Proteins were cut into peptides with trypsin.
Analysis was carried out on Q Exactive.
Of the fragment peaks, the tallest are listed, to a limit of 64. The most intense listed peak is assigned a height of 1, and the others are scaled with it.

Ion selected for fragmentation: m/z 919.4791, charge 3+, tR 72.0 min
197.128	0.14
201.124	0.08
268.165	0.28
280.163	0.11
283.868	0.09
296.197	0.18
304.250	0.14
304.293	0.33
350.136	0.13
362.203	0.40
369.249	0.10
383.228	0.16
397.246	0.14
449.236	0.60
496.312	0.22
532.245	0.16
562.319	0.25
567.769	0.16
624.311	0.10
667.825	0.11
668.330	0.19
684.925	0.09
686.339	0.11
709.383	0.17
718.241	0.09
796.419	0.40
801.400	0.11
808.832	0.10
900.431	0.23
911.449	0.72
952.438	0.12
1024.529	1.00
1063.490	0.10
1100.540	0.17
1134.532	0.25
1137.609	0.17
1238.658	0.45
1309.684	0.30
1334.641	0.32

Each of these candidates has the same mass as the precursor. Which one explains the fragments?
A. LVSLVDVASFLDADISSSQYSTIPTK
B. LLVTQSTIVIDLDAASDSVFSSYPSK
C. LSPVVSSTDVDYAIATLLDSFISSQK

Option C. Looking at matched b and y ions, we get 1 for A, 1 for B and 15 for C.

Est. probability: 99%
Explained peaks:
PV internal 197.128
b2+ 201.124
b3-H2O+ 280.163
PVV internal 296.197
DYA internal 350.136
y3+ 362.203
a4+ 369.249
SPVV internal 383.228
b4+ 397.246
y4+ 449.236
b5+ 496.312
y5+ 562.319
y6+ 709.383
y7+ 796.419
y8+ 911.449
y9+ 1024.529
b11+ 1100.540
y10+ 1137.609
y11+ 1238.658
y12+ 1309.684
b13+ 1334.641